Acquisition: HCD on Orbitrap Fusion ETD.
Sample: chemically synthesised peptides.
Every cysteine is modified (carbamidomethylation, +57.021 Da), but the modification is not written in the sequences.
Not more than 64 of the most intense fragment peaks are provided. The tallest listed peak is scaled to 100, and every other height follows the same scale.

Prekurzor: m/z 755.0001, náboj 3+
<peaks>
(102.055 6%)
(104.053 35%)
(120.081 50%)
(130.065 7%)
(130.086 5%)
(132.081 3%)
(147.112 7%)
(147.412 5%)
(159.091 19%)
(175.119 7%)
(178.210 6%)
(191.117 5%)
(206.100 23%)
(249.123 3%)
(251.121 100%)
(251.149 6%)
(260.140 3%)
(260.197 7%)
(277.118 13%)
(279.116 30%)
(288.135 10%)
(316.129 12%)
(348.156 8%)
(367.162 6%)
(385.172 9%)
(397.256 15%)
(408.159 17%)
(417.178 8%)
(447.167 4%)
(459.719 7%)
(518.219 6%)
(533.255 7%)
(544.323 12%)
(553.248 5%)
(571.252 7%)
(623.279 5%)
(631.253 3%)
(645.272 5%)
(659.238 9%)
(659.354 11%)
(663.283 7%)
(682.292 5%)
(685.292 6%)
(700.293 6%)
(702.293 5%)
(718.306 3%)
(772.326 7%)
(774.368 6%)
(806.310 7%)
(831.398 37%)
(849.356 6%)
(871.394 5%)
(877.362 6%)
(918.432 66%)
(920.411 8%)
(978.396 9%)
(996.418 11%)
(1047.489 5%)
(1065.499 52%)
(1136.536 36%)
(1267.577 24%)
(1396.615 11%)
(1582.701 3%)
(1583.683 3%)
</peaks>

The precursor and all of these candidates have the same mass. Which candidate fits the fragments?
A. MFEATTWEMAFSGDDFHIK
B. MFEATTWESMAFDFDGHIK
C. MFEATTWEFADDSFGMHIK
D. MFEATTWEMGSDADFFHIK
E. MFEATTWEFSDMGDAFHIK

Option A: MFEATTWEMAFSGDDFHIK. b and y ions matched: 17 for A, 10 for B, 9 for C, 11 for D and 12 for E.

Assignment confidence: confident, 99%
Fragment matches:
102.055,imm(E)
104.053,imm(M)
120.081,imm(F)
130.086,y1-NH3
147.112,y1
159.091,imm(W)
249.123,internal FE-CO
251.121,a2
251.149,internal HI
260.140,internal TW-CO
260.197,y2
277.118,internal FE
279.116,b2
288.135,internal TW
316.129,internal WE
348.156,internal FEA
397.256,y3
408.159,b3
417.178,internal TWE
447.167,internal WEM
459.719,y8++
518.219,internal TTWE
533.255,y9++
544.323,y4
659.354,y5
663.283,b6-H2O
831.398,y7
849.356,b7-H2O
918.432,y8
978.396,b8-H2O
996.418,b8
1047.489,y9-H2O
1065.499,y9
1136.536,y10
1267.577,y11
1396.615,y12
1582.701,y13
1583.683,y13 13C